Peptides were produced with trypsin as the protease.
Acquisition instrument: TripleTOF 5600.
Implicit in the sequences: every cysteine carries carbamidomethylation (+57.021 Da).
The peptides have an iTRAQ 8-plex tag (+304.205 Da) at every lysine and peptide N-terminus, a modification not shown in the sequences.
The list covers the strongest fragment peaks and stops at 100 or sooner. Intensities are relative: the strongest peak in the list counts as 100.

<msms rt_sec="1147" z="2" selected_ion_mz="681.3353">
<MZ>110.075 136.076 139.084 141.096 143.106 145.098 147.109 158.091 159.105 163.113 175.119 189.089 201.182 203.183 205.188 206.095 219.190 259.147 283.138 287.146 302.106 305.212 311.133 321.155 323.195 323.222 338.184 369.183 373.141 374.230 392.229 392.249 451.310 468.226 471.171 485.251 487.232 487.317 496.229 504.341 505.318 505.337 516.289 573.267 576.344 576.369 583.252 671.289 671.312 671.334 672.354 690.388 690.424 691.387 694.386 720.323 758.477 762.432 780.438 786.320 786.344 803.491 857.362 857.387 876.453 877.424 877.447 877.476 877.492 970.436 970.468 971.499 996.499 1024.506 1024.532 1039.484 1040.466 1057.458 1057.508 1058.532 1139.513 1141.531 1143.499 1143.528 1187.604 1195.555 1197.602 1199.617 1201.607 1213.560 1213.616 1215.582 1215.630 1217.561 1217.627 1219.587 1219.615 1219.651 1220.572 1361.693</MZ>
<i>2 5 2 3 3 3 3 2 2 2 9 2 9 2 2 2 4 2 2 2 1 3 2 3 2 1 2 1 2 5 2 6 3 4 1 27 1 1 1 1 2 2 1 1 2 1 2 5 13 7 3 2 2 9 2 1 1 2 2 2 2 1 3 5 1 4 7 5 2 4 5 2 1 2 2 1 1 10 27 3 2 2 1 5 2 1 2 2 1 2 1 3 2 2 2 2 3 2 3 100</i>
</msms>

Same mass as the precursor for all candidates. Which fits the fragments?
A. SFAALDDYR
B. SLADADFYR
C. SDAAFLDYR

Candidate B, SLADADFYR. b and y ions matched to peaks: 6 for A, 15 for B and 6 for C.

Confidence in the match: confident, 99%
Ion assignments:
- 136.076: immonium Y
- 158.091: y1-NH3
- 175.119: y1
- 305.212: tag ion
- 321.155: y2-NH3
- 338.184: y2
- 373.141: internal ADAD
- 392.249: b1
- 468.226: y3-NH3
- 485.251: y3
- 487.317: b2-H2O
- 505.337: b2
- 576.369: b3
- 583.252: y4-NH3
- 671.312: y5
- 672.354: p-H2O 2+
- 691.387: b4
- 762.432: b5
- 786.344: y6
- 857.387: y7
- 877.447: b6
- 970.468: y8
- 1024.532: b7
- 1187.604: b8
- 1361.693: p